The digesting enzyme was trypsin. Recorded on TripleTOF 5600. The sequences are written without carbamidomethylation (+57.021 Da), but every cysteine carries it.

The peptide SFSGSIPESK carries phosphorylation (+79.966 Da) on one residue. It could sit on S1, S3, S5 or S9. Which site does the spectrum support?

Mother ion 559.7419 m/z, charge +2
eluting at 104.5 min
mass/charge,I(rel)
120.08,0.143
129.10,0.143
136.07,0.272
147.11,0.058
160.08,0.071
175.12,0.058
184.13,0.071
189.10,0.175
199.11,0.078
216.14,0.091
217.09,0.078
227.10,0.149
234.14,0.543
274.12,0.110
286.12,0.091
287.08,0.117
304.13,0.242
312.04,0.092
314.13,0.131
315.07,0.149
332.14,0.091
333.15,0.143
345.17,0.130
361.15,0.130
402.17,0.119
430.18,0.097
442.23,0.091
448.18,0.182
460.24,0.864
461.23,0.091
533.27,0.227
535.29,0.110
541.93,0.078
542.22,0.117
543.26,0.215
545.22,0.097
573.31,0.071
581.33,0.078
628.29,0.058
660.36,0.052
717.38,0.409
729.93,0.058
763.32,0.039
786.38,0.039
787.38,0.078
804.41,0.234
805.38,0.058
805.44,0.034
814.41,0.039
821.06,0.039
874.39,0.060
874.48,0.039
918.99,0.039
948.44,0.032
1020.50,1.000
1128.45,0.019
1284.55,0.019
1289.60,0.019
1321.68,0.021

S(ph)FSGSIPESK, with S1 as the site. There is a fit between b2 at 315.07 and y8 at 804.41 and S1, and none between b2 at 315.07 and y8 at 804.41 and S3. b2 at 315.07, y7 at 717.38 and y8 at 804.41: consistent with S1, not with S5. Evidence: y2 at 234.14, y4 at 460.24 and y7 at 717.38. Fits S1. Does not fit S9.

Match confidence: almost certain, 99%
Peak assignments: F immonium 120.08, y1-H2O 129.10, y1 147.11, y2-H2O 216.14, b2-H3PO4 217.09, y2 234.14, a2 287.08, b3-H3PO4 304.13, internal-PES 314.13, b2 315.07, y3-H2O 345.17, b4-H3PO4 361.15, y4-H2O 442.23, b5-H3PO4 448.18, y4 460.24, y6 660.36, y7 717.38, y8-NH3 787.38, y8 804.41, b9-H3PO4 874.39